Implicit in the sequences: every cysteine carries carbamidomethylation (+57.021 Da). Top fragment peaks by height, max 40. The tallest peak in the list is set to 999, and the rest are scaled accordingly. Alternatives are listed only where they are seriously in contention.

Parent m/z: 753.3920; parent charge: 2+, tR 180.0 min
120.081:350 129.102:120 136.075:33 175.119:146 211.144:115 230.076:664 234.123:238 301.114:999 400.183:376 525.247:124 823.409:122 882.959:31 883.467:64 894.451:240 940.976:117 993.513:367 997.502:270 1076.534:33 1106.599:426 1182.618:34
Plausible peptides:
  DNAVIVANALCFAK (confidence 99%)
Chemical formula: C66H108N18O20S; Share of listed intensity explained: 78%; Bonds covered: 7 of 13; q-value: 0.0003; Source protein: SPFH domain/Band 7 family protein (PP_4834, Q88DJ1); Organism: Pseudomonas putida; Precursor neutral mass: 1504.769 Da; Residues whose order the peaks leave open: D1-N2, N8-L10, C11-K14
What each peak is: 120.08 F immonium, 129.10 y1-18, 230.08 b2, 301.11 b3, 400.18 b4, 525.25 y4, 823.41 y7, 894.45 y8, 993.51 y9, 1106.60 y10

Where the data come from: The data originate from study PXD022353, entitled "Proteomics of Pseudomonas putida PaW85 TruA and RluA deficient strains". Source species: Pseudomonas putida KT2440. Experimental condition: strain: PaW85 (KT2440 isogenic); material: whole cells; genotype: wild type; medium: M9 glucose + casamino acids; time: mid-log phase. The digestion used trypsin. Which instrument? LTQ Orbitrap XL.